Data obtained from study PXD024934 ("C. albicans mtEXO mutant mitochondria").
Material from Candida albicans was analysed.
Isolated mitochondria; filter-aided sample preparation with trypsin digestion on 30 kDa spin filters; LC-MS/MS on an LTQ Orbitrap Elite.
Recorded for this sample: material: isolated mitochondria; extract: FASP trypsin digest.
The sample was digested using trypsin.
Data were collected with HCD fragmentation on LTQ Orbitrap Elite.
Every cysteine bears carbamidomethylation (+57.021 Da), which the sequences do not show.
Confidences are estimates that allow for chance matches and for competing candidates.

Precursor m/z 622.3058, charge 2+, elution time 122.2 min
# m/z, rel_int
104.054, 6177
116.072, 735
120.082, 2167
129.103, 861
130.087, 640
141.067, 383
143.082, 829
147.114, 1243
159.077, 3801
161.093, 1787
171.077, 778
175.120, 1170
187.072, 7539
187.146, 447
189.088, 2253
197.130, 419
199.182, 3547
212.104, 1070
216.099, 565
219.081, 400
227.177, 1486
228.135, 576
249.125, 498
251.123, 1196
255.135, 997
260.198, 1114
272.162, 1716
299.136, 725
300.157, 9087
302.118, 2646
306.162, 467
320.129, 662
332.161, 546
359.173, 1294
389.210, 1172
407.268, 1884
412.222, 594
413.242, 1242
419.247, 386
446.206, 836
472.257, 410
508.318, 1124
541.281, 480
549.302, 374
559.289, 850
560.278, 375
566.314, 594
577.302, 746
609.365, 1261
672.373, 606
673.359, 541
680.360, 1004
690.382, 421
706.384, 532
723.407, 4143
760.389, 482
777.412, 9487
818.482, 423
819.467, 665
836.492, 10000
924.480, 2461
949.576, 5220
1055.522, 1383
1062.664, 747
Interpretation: TSMFPNFIMR
Match confidence: 99%
Chemical formula: C56H86N14O14S2
Theoretical neutral mass: 1242.5889 Da
Error: +6.5 ppm
Bonds covered: 8 of 9
Protein match: Transmembrane protein (CAALFM_C500100CA, A0A1D8PMU2)
Position in protein: 140-149
Taxon: Candida albicans
Residues the ladder does not order: T1-S2
Peak labels: 104.05 (immonium M), 120.08 (immonium F), 161.09 (a2+), 171.08 (b2-H2O+), 175.12 (y1+), 189.09 (b2+), 302.12 (b3-H2O+), 306.16 (y2+), 320.13 (b3+), 359.17 (int FPN), 389.21 (y6++), 419.25 (y3+), 472.26 (int PNFI), 566.31 (y4+), 680.36 (y5+), 760.39 (y6-NH3+), 777.41 (y6+), 924.48 (y7+), 1055.52 (y8+)